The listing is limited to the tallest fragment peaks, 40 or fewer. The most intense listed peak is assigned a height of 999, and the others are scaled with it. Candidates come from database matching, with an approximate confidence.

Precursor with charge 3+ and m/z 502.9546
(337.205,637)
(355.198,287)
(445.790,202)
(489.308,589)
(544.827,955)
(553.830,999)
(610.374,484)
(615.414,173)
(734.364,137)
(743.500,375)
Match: EGTIESFKELLLK
Confidence in the match: 99%
Alternative assignments: none
Formula: C69H115N15O22
Precursor mass error: +5.2 ppm
Matched intensity: 78%
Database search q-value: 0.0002
From protein: Metallo-hydrolase/oxidoreductase superfamily protein (T3M22.5, Q9C535)
Residues: 313-325
Fragment assignments: 553.830 (y9++); 544.827 (y9-H2O++); 489.308 (y8++); 610.374 (y10++); 743.500 (y6); 445.790 (y7++); 615.414 (y5)

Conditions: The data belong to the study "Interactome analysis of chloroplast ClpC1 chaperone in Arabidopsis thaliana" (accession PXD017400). The sample originates from Arabidopsis thaliana. Enzyme: trypsin. The mass spectrometer used for acquisition was Q Exactive.